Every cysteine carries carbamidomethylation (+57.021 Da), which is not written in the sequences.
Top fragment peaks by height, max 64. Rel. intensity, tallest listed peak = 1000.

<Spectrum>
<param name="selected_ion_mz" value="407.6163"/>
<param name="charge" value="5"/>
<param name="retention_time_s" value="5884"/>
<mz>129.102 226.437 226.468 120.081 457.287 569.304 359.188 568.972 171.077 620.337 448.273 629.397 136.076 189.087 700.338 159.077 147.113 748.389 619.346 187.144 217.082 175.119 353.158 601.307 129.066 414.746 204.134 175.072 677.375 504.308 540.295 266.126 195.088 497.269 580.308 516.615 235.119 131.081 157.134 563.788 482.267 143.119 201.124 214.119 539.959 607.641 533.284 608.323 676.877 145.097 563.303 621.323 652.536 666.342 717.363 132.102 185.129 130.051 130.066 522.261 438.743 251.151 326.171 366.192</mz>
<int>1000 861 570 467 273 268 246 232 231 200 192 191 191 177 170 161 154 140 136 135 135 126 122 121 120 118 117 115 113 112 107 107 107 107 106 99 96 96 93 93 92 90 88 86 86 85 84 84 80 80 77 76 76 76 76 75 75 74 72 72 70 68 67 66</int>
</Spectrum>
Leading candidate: ITDSAGHILYSKEDATKGK
Estimated confidence: 99%
Also possible: none in contention
Precursor error: +1.1 ppm | Protein match: Transmembrane emp24 domain-containing protein 10 (TMED10, P49755) | Residues the ladder does not order: I1-D3, A5-G6, T16-K17
Fragment ions: 147.113 y1, 204.134 y2, 145.097 y4^3+, 504.308 y5, 619.346 y6, 748.389 y7, 438.743 y8^2+, 482.267 y9^2+, 563.788 y10^2+, 620.337 y11^2+, 676.877 y12^2+, 497.269 y13^3+, 539.959 y15^3+, 568.972 y16^3+, 129.102 y1-H2O, 187.144 a2, 266.126 int(AGH), 353.158 int(SAGH), 136.076 immonium Y, 540.295 y15^3+ isotope, 569.304 y16^3+ isotope, 677.375 y12^2+ isotope

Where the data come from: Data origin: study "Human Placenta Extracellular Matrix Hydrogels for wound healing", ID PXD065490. Sample from Homo sapiens. Sample details: material: decellularized placental extracellular matrix. The protease used was trypsin. The peptides were measured on Orbitrap Exploris 480.